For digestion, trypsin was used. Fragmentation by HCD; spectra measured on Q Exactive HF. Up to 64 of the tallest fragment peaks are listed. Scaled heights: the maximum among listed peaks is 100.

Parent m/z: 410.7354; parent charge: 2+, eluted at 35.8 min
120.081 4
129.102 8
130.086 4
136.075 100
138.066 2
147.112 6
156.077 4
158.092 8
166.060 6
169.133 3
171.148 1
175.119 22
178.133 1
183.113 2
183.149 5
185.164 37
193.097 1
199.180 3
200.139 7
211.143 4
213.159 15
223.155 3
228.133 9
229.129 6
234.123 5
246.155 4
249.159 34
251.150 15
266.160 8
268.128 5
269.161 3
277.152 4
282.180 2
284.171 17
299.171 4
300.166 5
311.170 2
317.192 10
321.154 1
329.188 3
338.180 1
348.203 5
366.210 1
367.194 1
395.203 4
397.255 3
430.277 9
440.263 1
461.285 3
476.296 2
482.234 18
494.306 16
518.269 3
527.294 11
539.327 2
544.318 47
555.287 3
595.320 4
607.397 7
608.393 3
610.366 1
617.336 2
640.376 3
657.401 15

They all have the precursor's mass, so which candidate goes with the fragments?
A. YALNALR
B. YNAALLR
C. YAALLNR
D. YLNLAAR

Candidate D, YLNLAAR.

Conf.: very high
Explained peaks: y1 175.119; y2 246.155; y3 317.192; y4 430.277; y5 544.318; y6 657.401; b2 277.152; y1-NH3 158.092; y2-NH3 229.129; y3-NH3 300.166; y5-NH3 527.294; y6-NH3 640.376; a2 249.159; int LN-CO 200.139; int LN 228.133; int NLA 299.171; Imm-Y 136.075
Probably co-isolated: IHPTSVISGYR (3+), giving b2 251.150; y2 338.180; b3 348.203; y3 395.203; y4 482.234; y5 595.320